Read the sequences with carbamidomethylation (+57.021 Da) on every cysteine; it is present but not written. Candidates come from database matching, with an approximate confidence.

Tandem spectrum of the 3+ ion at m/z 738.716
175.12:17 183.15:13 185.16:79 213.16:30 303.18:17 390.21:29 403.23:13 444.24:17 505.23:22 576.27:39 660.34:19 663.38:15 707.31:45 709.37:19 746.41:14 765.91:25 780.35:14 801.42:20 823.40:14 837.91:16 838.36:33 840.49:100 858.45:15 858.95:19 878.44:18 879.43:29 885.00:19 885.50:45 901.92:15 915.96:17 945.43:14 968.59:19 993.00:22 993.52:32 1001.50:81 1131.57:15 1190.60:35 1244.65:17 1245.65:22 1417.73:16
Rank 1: LVGNDNALNISDEISRLQDK (confidence 90%)
Mods: none | Formula: C92H156N28O35 | Monoisotopic mass: 2213.1288 Da | Share of listed intensity explained: 35% | Bond coverage: 8 of 19 | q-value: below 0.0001 | Organism: Pseudomonas aeruginosa | Order taken from the database: L1-V2, G3-N4, N9-I10, S11-I14, S15-K20
Labelled peaks: 1001.50 y(18)++; 185.16 a(2)+; 1190.60 y(10)+; 213.16 b(2)+; 765.91 y(13)++; 801.42 y(14)++; 709.37 y(12)++; 858.95 y(15)++ 13C; 915.96 y(16)++; 1417.73 y(12)+; 858.45 y(15)++; 746.41 y(6)+

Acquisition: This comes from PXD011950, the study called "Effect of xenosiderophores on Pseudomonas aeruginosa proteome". Sample source (organism): Pseudomonas aeruginosa PAO1. Sample details: strain: PAO1; material: cell lysate; medium: iron-starvation medium. Cleaved with trypsin. The mass spectrometer was Q Exactive.